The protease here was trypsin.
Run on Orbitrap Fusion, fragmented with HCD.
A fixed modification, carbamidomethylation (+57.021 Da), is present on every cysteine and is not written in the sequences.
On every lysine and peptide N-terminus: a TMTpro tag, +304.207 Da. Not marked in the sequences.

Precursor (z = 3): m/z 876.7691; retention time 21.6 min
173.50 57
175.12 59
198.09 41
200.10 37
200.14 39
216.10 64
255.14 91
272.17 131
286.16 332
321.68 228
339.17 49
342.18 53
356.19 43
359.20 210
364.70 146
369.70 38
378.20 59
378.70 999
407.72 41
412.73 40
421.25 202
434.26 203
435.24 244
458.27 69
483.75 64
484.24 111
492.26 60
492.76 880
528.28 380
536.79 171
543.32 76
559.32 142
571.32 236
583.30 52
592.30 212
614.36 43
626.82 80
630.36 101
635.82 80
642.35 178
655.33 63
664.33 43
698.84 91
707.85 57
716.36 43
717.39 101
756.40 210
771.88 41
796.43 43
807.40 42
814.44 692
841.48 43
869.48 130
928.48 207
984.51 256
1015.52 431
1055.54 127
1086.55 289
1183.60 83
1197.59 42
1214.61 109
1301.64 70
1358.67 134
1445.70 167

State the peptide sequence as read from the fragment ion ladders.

The uncharged mass of the precursor at m/z 876.7691 (3+) is 2627.285 Da.

In the y series, reading runs from the C-terminus and begins at water plus a proton (19.018):
y1 175.12: +156.10 = R
y2 272.17: +97.05 = P
y3 359.20: +87.03 = S
y4 458.27: +99.07 = V
y5 559.32: +101.05 = T
y6 630.36: +71.04 = A
y7 717.39: +87.03 = S
y8 814.44: +97.05 = P
y9 928.48: +114.04 = N
y10 1015.52: +87.04 = S
y11 1086.55: +71.03 = A
y12 1214.61: +128.06 = Q
y13 1301.64: +87.03 = S
y14 1358.67: +57.03 = G
y15 1445.70: +87.03 = S
From the last y ion to the whole peptide (MH+): 1182.59 = unidentified residues

From the N-terminus, the b series, with one proton (1.007) as its origin:
b1 434.26: +433.25 = E with the terminal +304.21
b2 571.32: +137.06 = H
b3 642.35: +71.03 = A
b4 756.40: +114.05 = N
b5 869.48: +113.08 = L/I
b6 984.51: +115.03 = D
b7 1055.54: +71.03 = A
b8 1183.60: +128.06 = Q

The matched peptide reads EHANIDAQSGSQASNPSATVSPR and has a calculated mass of 2627.286 Da. The mass differences alone cannot distinguish L from I.

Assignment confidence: 0.99
Labelled peaks: y(1) (175.12), y(2) (272.17), y(3) (359.20), y(4) (458.27), y(5) (559.32), y(6) (630.36), y(7) (717.39), y(8) (814.44), y(8)²⁺ (407.72), y(9) (928.48), y(10) (1015.52), y(11) (1086.55), y(12) (1214.61), y(13) (1301.64), y(14) (1358.67), y(15) (1445.70), b(1) (434.26), b(2) (571.32), b(2)²⁺ (286.16), b(3) (642.35), b(3)²⁺ (321.68), b(4) (756.40), b(4)²⁺ (378.70), b(5) (869.48), b(5)²⁺ (435.24), b(6) (984.51), b(6)²⁺ (492.76), b(7) (1055.54), b(7)²⁺ (528.28), b(8) (1183.60), b(8)²⁺ (592.30), b(9)²⁺ (635.82), b(10)²⁺ (664.33), b(11)²⁺ (707.85), b(12)²⁺ (771.88), b(13)²⁺ (807.40), y(2)-NH3 (255.14), y(3)-NH3 (342.18), y(8)-H2O (796.43), y(12)-NH3 (1197.59), b(4)-H2O²⁺ (369.70), b(6)-H2O²⁺ (483.75), b(6)-NH3²⁺ (484.24), b(8)-H2O²⁺ (583.30), b(9)-H2O²⁺ (626.82), b(10)-H2O²⁺ (655.33), b(11)-H2O²⁺ (698.84), a(2) (543.32), a(3) (614.36), a(5) (841.48), internal QS-H2O (198.09), internal AQ (200.10), internal QS (216.10)